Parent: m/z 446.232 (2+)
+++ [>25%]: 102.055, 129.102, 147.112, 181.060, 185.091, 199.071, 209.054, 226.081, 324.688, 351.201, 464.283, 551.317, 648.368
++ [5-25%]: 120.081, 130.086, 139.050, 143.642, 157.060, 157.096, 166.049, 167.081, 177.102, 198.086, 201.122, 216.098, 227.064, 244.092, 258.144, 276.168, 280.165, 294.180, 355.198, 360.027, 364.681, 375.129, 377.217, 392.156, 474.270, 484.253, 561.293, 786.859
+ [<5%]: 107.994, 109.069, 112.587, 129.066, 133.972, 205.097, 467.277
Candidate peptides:
- ENPSIGFK | 0.99
Mods: none | Chemical formula: C40H62N10O13 | Calculated monoisotopic mass: 890.4498 Da | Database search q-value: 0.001
Peak identities: y1 147.112; y2 294.180; y3 351.201; y4 464.283; y5 551.317; y6 648.368; y6++ 324.688; b2 244.092; y1-H2O 129.102; y1-NH3 130.086; y2-H2O 276.168; b2-H2O 226.081; b2-NH3 227.064; a1 102.055; a2 216.098; int. PS-CO 157.096; int. PS-H2O 167.081; int. GF-CO 177.102; int. PS 185.091; int. SI 201.122; int. GF 205.097; int. SIG 258.144; int. PSIG 355.198; immonium F 120.081

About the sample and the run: The enzyme used for digestion was trypsin. Data were collected with HCD fragmentation on Q Exactive.